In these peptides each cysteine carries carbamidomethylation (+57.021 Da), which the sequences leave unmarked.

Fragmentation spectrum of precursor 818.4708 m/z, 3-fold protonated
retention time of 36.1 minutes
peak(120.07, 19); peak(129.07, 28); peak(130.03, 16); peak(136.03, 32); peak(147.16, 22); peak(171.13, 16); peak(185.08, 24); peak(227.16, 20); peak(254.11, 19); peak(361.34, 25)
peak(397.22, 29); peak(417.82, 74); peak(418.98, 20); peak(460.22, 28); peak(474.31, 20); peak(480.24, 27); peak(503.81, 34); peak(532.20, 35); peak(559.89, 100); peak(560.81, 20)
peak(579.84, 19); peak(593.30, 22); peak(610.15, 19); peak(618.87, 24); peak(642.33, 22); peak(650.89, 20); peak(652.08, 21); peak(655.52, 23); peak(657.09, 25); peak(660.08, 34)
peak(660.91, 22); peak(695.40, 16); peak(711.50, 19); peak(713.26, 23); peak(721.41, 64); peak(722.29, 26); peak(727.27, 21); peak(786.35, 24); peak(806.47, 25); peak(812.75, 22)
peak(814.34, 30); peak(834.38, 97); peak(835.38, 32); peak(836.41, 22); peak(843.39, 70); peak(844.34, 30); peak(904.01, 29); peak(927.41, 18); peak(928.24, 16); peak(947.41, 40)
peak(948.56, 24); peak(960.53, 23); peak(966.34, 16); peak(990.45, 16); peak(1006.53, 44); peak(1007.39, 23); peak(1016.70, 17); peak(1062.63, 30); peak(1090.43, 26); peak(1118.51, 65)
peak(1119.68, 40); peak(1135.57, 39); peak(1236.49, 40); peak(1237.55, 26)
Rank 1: RPLILQLINGVTEYGEFLHIK 99%
Bond coverage: 15 of 20
From protein: Dynamin (shi, P27619)
Location: 62-82
Organism: Drosophila melanogaster
Neutral mass: 2452.391 Da
Order not fixed by the main ion series: R1-P2, N9-G10, F17-L18, H19-I20
Peak assignments: 147.16 y1+, 397.22 y3+, 657.09 y5+, 786.35 y6+, 843.39 y7+, 1006.53 y8+, 503.81 y8++, 1135.57 y9+, 1236.49 y10+, 618.87 y10++, 254.11 b2+, 480.24 b4+, 593.30 b5+, 721.41 b6+, 361.34 b6++, 417.82 b7++, 947.41 b8+, 474.31 b8++, 1118.51 b10+, 559.89 b10++, 660.08 b12++, 650.89 b12-H2O++, 129.07 a1+ or y1-H2O+, 834.38 b7+ or b15++, 812.75 precursor-H2O+++, 120.07 imm(F), 136.03 imm(Y), 722.29 b6+ isotope, 844.34 y7+ isotope, 948.56 b8+ isotope, 1007.39 y8+ isotope, 1119.68 b10+ isotope, 1237.55 y10+ isotope

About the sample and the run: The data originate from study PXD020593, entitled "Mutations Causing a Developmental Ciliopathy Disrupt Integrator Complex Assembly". Species in the dataset: Drosophila melanogaster and Homo sapiens. The enzyme used for digestion was trypsin. For these measurements the instrument was Orbitrap Fusion. The fragment scans are low resolution (about ±0.5 m/z).